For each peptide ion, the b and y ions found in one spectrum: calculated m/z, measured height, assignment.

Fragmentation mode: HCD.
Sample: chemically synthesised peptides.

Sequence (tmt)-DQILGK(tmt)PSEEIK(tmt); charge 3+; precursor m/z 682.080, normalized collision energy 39
-----
picco 345.1971: 799 (b(1))
picco 376.2757: 679 (y(1))
picco 473.2557: 719 (b(2))
picco 489.3598: 320 (y(2))
picco 557.3552: 719 (b(6)^2)
picco 586.3398: 559 (b(3))
picco 618.4024: 240 (y(3))
picco 644.8975: 120 (y(7)^2)
picco 649.3976: 40 (b(8)^2)
picco 673.4082: 320 (y(8)^2)
picco 699.4238: 320 (b(4))
picco 713.9189: 120 (b(9)^2)
picco 729.9503: 280 (y(9)^2)
picco 747.4450: 120 (y(4))
picco 756.4453: 160 (b(5))
picco 778.4402: 320 (b(10)^2)
picco 786.4922: 120 (y(10)^2)
picco 834.4770: 120 (y(5))
picco 834.9822: 80 (b(11)^2)
picco 850.5215: 200 (y(11)^2)
picco 931.5298: 999 (y(6))
picco 1113.7032: 40 (b(6))
picco 1345.8091: 80 (y(8))
-----

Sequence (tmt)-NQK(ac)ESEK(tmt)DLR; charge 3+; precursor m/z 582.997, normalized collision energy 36
-----
picco 175.1190: 130 (y(1))
picco 288.2030: 879 (y(2))
picco 321.6923: 10 (b(3)^2)
picco 344.2131: 30 (b(1))
picco 380.7476: 20 (y(4)^2)
picco 472.2717: 30 (b(2))
picco 488.7849: 50 (y(6)^2)
picco 638.3589: 10 (y(8)^2)
picco 642.3773: 30 (b(3))
picco 672.8798: 40 (b(7)^2)
picco 730.3933: 999 (b(8)^2)
picco 771.4199: 50 (b(4))
picco 786.9353: 90 (b(9)^2)
picco 858.4518: 10 (b(5))
picco 987.4944: 20 (b(6))
-----

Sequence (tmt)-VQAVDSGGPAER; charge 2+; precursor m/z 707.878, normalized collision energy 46
-----
picco 175.1190: 999 (y(1))
picco 304.1616: 60 (y(2))
picco 329.2386: 559 (b(1))
picco 375.1987: 30 (y(3))
picco 457.2972: 639 (b(2))
picco 472.2514: 140 (y(4))
picco 528.3343: 500 (b(3))
picco 529.2729: 90 (y(5))
picco 586.2944: 110 (y(6))
picco 627.4027: 190 (b(4))
picco 673.3264: 889 (y(7))
picco 742.4297: 340 (b(5))
picco 788.3533: 80 (y(8))
picco 829.4617: 70 (b(6))
picco 886.4832: 120 (b(7))
picco 887.4218: 70 (y(9))
picco 943.5046: 280 (b(8))
picco 958.4589: 90 (y(10))
picco 1086.5175: 70 (y(11))
-----

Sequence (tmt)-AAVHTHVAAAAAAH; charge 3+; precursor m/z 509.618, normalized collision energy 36
-----
picco 156.0768: 999 (y(1))
picco 227.1139: 270 (y(2))
picco 298.1510: 80 (y(3))
picco 301.2073: 30 (b(1))
picco 304.6895: 80 (b(4)^2)
picco 355.2133: 100 (b(5)^2)
picco 369.1881: 60 (y(4))
picco 372.2444: 160 (b(2))
picco 423.7428: 380 (b(6)^2)
picco 440.2252: 40 (y(5))
picco 471.3128: 360 (b(3))
picco 473.2770: 310 (b(7)^2)
picco 508.7956: 400 (b(8)^2)
picco 511.2623: 60 (y(6))
picco 544.3141: 460 (b(9)^2)
picco 579.8327: 420 (b(10)^2)
picco 582.2994: 180 (y(7))
picco 608.3718: 210 (b(4))
picco 615.3513: 250 (b(11)^2)
picco 650.8698: 80 (b(12)^2)
picco 709.4194: 150 (b(5))
picco 818.4268: 20 (y(9))
picco 846.4783: 30 (b(6))
-----

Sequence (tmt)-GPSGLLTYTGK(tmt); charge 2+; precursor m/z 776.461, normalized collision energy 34
-----
picco 287.1917: 599 (b(1))
picco 376.2757: 250 (y(1))
picco 384.2444: 50 (b(2))
picco 433.2972: 519 (y(2))
picco 471.2765: 160 (b(3))
picco 528.2979: 270 (b(4))
picco 534.3448: 519 (y(3))
picco 633.3688: 90 (y(10)^2)
picco 641.3820: 559 (b(5))
picco 697.4082: 480 (y(4))
picco 754.4661: 999 (b(6))
picco 798.4559: 669 (y(5))
picco 855.5137: 330 (b(7))
picco 911.5400: 370 (y(6))
picco 1018.5771: 170 (b(8))
picco 1024.6240: 80 (y(7))
picco 1081.6455: 130 (y(8))
picco 1119.6248: 140 (b(9))
picco 1168.6775: 60 (y(9))
picco 1176.6462: 60 (b(10))
picco 1265.7302: 230 (y(10))
-----

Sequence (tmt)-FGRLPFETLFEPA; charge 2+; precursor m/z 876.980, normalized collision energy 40
-----
picco 187.1077: 999 (y(2))
picco 377.2386: 110 (b(1))
picco 434.2601: 30 (b(2))
picco 538.8082: 290 (b(7)^2)
picco 589.3320: 290 (b(8)^2)
picco 590.3612: 140 (b(3))
picco 645.8740: 210 (b(9)^2)
picco 703.4453: 40 (b(4))
picco 719.4082: 100 (b(10)^2)
picco 783.9295: 50 (b(11)^2)
picco 947.5665: 30 (b(6))
picco 1076.6090: 80 (b(7))
picco 1177.6567: 70 (b(8))
picco 1290.7407: 30 (b(9))
-----

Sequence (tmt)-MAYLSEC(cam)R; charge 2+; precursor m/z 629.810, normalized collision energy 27
-----
picco 175.1190: 170 (y(1))
picco 335.1496: 999 (y(2))
picco 361.2107: 200 (b(1))
picco 432.2478: 150 (b(2))
picco 595.3112: 150 (b(3))
picco 664.3083: 60 (y(5))
picco 708.3952: 240 (b(4))
picco 795.4272: 130 (b(5))
picco 827.3716: 90 (y(6))
picco 898.4088: 200 (y(7))
picco 924.4698: 599 (b(6))
picco 1084.5005: 90 (b(7))
-----

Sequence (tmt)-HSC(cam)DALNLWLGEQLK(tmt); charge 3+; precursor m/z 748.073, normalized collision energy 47
-----
picco 184.1182: 10 (b(1)^2)
picco 227.6342: 10 (b(2)^2)
picco 307.6495: 60 (b(3)^2)
picco 365.1630: 999 (b(4)^2)
picco 367.2291: 220 (b(1))
picco 376.2757: 440 (y(1))
picco 400.6816: 509 (b(5)^2)
picco 454.2611: 100 (b(2))
picco 457.2236: 60 (b(6)^2)
picco 489.3598: 190 (y(2))
picco 514.2451: 60 (b(7)^2)
picco 570.7871: 30 (b(8)^2)
picco 614.2918: 40 (b(3))
picco 617.4184: 80 (y(3))
picco 729.3187: 370 (b(4))
picco 746.4610: 30 (y(4))
picco 800.3558: 290 (b(5))
picco 803.4824: 140 (y(5))
picco 913.4399: 90 (b(6))
picco 916.5665: 40 (y(6))
picco 1027.4828: 150 (b(7))
picco 1140.5669: 20 (b(8))
-----

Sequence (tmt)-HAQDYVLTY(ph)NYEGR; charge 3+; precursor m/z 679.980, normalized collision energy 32
-----
picco 175.1190: 130 (y(1))
picco 232.1404: 150 (y(2))
picco 283.6660: 110 (b(3)^2)
picco 341.1795: 999 (b(4)^2)
picco 361.1830: 90 (y(3))
picco 367.2291: 60 (b(1))
picco 422.7112: 559 (b(5)^2)
picco 438.2662: 80 (b(2))
picco 472.2454: 130 (b(6)^2)
picco 491.6870: 160 (y(7)^2)
picco 524.2463: 100 (y(4))
picco 548.2289: 210 (y(8)^2)
picco 566.3248: 70 (b(3))
picco 579.3113: 50 (b(8)^2)
picco 638.2892: 190 (y(5))
picco 681.3517: 529 (b(4))
picco 844.4151: 490 (b(5))
picco 881.3189: 330 (y(6))
picco 943.4835: 370 (b(6))
picco 982.3666: 539 (y(7))
picco 1056.5675: 70 (b(7))
picco 1095.4507: 539 (y(8))
picco 1194.5190: 90 (y(9))
-----

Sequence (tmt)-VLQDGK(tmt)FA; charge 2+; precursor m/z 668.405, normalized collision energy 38
-----
picco 329.2386: 999 (b(1))
picco 442.3227: 420 (b(2))
picco 550.3474: 280 (b(6)^2)
picco 570.3813: 240 (b(3))
picco 594.3813: 100 (y(3))
picco 623.8817: 210 (b(7)^2)
picco 651.4027: 989 (y(4))
picco 685.4082: 739 (b(4))
picco 742.4297: 60 (b(5))
picco 766.4297: 290 (y(5))
picco 894.4882: 320 (y(6))
picco 1007.5723: 539 (y(7))
-----